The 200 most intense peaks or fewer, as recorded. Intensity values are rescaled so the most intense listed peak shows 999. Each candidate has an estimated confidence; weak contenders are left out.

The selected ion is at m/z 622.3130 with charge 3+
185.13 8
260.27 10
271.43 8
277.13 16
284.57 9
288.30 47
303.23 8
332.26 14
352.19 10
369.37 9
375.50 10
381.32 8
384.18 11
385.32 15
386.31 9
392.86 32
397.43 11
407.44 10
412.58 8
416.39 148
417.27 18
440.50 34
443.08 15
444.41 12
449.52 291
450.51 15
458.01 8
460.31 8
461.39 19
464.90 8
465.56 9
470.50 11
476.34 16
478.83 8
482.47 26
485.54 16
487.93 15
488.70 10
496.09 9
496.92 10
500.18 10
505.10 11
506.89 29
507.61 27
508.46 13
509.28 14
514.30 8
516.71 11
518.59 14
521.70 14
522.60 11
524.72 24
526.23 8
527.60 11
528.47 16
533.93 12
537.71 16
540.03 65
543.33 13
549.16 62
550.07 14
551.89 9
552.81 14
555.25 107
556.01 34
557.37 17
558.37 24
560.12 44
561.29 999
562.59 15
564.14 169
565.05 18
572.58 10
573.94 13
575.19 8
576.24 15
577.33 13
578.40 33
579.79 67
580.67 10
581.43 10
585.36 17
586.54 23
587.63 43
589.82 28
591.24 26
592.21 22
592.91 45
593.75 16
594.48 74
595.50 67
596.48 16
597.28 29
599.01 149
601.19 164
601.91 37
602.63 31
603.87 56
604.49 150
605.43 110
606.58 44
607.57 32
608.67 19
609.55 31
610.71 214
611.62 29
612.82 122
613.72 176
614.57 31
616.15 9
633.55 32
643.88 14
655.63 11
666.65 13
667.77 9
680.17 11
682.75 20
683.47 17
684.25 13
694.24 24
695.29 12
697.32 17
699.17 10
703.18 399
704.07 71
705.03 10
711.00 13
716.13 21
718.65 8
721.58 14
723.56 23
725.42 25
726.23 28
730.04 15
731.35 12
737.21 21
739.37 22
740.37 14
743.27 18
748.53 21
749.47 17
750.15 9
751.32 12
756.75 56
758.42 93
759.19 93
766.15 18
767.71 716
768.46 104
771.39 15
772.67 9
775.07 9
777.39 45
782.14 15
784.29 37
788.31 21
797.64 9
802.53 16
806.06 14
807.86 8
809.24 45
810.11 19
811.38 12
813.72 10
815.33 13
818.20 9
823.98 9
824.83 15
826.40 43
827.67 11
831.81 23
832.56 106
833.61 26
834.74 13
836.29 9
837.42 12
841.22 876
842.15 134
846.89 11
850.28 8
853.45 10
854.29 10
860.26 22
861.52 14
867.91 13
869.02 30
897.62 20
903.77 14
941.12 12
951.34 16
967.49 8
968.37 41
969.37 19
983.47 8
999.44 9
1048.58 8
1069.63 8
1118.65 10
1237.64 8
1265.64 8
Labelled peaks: 416.39 (y3), 449.52 (y7++), 506.89 (y8++), 564.14 (y9++), 703.18 (y11++), 767.71 (y12++), 841.22 (y13++), 561.29 (y13+++), 599.01 (y14+++), 739.37 (b6), 968.37 (b8), 725.42 (b12++), 758.42 (y12-H2O++), 610.71 (b10-H2O++ or b10-NH3++), 612.82 (y10-NH3++ or y10-H2O++), 417.27 (y3 isotope), 740.37 (b6 isotope), 969.37 (b8 isotope)
Putative peptide: ALM(ox)EYDNDLRPDLRK 99%
Modified residues: oxidation on M3
Chemical formula: C79H129N23O27S
Error: +1.2 ppm
Explained intensity: 50%
Bond coverage: 8 of 14
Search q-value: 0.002
Neutral mass: 1863.917 Da

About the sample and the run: Species listed for the study: Bathymodiolus thermophilus and Bathymodiolus azoricus. Conditions of this sample: material: gill tissue. Peptides were generated by digestion with trypsin. The fragment scans are low resolution (about ±0.5 m/z).